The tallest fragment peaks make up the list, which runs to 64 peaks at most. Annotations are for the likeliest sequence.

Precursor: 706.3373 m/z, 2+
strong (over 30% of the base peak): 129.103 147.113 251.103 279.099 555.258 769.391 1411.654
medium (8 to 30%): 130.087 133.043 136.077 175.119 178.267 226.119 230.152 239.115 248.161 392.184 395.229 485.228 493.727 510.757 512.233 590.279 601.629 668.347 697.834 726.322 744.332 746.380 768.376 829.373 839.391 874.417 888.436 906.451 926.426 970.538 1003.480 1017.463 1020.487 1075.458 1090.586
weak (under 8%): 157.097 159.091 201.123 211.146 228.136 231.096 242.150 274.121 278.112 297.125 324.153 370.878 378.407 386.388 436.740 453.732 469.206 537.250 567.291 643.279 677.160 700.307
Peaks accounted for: 129.103 y(1)-H2O, 130.087 y(1)-NH3, 133.043 imm. C(cam), 136.077 imm. Y, 147.113 y(1), 228.136 internal LN, 230.152 y(2)-H2O, 239.115 internal HT, 248.161 y(2), 251.103 a(2), 274.121 internal IC[+57.0215], 279.099 b(2), 392.184 b(3), 395.229 y(3), 453.732 y(7)++, 510.757 y(8)++, 512.233 internal HTIC[+57.0215], 537.250 y(4)-H2O, 555.258 y(4), 567.291 y(9)++, 643.279 b(5), 668.347 y(5), 697.834 parent-NH3++, 726.322 b(6)-H2O, 744.332 b(6), 769.391 y(6), 839.391 b(7)-H2O, 888.436 y(7)-H2O, 906.451 y(7), 1003.480 y(8)-NH3, 1017.463 b(8), 1020.487 y(8)
Best match: DYLNHTIC[+57.0215]FTK
Confidence in the match: 99%
Chemical formula: C63H94N16O19S; Explained intensity: 66%; From protein: Cytosol aminopeptidase (g.25466, A0A1B6F785); Precursor neutral mass: 1410.660 Da; Residues whose order the peaks leave open: D1-Y2

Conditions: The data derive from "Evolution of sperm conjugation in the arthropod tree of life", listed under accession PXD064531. Conditions of this sample: organism: Cuerna striata; material: spermatostyles (pooled from several males); extract: SDS-PAGE gel slice, in-gel tryptic digest; fraction: gel slice 3. The digestion used trypsin. Instrument used: Orbitrap Fusion Lumos.